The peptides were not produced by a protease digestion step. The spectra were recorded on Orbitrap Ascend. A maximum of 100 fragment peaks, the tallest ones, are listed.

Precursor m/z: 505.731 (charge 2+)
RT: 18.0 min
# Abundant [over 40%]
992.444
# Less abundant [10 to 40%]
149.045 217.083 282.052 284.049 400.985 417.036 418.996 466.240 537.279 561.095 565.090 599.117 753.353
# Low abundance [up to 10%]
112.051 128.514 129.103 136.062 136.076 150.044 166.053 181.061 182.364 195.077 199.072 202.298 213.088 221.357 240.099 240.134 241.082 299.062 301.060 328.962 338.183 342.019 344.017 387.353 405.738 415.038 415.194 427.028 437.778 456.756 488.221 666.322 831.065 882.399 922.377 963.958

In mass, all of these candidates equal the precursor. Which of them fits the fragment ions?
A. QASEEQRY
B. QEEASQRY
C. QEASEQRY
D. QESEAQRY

Best fit: D

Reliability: 0.99
Annotation: y2+ (338.183), y3+ (466.240), y4+ (537.279), y5+ (666.322), y6+ (753.353), y7+ (882.399), b7++ (415.194), b2-H2O+ (240.099), b2-NH3+ (241.082), imm(Y) (136.076)